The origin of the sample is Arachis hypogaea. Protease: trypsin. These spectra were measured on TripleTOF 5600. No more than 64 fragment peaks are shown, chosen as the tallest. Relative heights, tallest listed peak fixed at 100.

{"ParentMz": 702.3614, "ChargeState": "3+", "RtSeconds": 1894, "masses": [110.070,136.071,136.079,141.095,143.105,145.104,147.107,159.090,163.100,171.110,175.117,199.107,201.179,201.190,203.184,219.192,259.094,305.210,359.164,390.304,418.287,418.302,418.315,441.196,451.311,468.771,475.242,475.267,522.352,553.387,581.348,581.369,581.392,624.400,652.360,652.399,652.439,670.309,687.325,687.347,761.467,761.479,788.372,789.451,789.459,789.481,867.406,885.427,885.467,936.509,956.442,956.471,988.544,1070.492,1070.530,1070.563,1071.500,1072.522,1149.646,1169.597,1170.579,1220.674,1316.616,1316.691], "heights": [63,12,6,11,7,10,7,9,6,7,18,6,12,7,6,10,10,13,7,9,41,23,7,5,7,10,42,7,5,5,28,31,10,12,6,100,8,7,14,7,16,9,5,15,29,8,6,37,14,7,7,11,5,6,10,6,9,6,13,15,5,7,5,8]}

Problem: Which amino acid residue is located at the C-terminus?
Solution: Arginine, written R.

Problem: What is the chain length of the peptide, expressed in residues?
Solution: Residues: 15.

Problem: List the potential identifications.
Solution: [iTRAQ8plex]-LYAHFVNAPTPDWNR (confident)

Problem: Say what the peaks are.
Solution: 175.117 (y1) | 475.242 (y3) | 687.325 (y5) | 788.372 (y6) | 885.427 (y7) | 956.471 (y8) | 1070.492 (y9) | 1316.616 (y11) | 418.302 (b1) | 581.369 (b2) | 652.399 (b3) | 789.459 (b4) | 936.509 (b5) | 468.771 (b5²⁺) | 1149.646 (b7) | 1220.674 (b8) | 867.406 (y7-H2O) | 390.304 (a1) | 624.400 (a3) | 761.467 (a4) | 199.107 (int PT) | 110.070 (imm H) | 159.090 (imm W)

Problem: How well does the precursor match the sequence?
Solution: Compared with the calculated m/z (702.3672), the error amounts to -8.2 ppm.

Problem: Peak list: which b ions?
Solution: b1, b2, b3, b4, b5, b7 and b8.

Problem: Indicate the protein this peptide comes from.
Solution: PsbP C-terminal domain-containing protein (Ahy_A08g040338, A0A445BYX6), residues 216 to 230.